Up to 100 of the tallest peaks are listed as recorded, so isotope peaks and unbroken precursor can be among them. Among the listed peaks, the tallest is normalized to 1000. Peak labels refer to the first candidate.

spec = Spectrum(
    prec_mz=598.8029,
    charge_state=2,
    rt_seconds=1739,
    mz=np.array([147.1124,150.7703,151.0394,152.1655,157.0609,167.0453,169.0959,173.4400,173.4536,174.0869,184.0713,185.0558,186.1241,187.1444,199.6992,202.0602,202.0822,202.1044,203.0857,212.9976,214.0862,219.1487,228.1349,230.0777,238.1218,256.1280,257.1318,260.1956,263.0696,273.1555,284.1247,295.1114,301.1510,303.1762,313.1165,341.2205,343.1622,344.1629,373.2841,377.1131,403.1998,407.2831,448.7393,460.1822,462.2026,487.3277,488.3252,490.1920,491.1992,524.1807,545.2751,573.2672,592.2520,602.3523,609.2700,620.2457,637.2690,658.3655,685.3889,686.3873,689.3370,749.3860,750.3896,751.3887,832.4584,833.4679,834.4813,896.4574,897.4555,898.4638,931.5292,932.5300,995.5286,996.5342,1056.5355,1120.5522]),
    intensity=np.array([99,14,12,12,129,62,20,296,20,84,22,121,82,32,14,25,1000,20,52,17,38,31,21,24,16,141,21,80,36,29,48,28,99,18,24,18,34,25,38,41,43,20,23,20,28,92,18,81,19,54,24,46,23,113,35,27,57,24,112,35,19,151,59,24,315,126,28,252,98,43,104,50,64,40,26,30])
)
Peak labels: 147.1124 (y(1)), 260.1956 (y(2)), 373.2841 (y(3)), 487.3277 (y(4)), 602.3523 (y(5)), 749.3860 (y(6)), 896.4574 (y(7)), 448.7393 (y(7)++), 995.5286 (y(8)), 202.0822 (b(2)), 301.1510 (b(3)), 685.3889 (y(6)-CH4SO), 832.4584 (y(7)-CH4SO), 931.5292 (y(8)-CH4SO), 184.0713 (b(2)-H2O), 185.0558 (b(2)-NH3), 284.1247 (b(3)-NH3), 174.0869 (a(2)), 273.1555 (a(3)), 228.1349 (NI internal), 230.0777 (DN internal), 263.0696 (M(ox)D internal), 295.1114 (FM(ox) internal), 341.2205 (NIL internal), 343.1622 (DNI internal), 377.1131 (M(ox)DN internal), 524.1807 (FM(ox)DN internal), 203.0857 (b(2) iso1), 686.3873 (y(6)-CH4SO iso1), 750.3896 (y(6) iso1), 751.3887 (y(6) iso2), 833.4679 (y(7)-CH4SO iso1), 897.4555 (y(7) iso1), 898.4638 (y(7) iso2), 932.5300 (y(8)-CH4SO iso1), 996.5342 (y(8) iso1)
Best hit: SNVFM(ox)DNILK - 99%
Chemical formula: C52H85N13O17S
Precursor mass error: +0.4 ppm
Bond coverage: 8 of 9
From protein: Beta-lactamase-like protein (CD630_03440, Q18D83)
Residues: 108-117
Neutral mass: 1195.591 Da
Order taken from the database: S1-N2

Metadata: The sample is from Clostridioides difficile 630. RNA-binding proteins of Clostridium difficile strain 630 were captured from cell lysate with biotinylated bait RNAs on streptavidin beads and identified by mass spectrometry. Bait RNAs coupled to adaptor-biotin streptavidin Dynabeads M-270; lysate applied, washed, eluted with LDS sample buffer; LC-MS/MS on Orbitrap Fusion. Proteins were digested with trypsin. MS2 spectra: HCD, acquired on Orbitrap Fusion.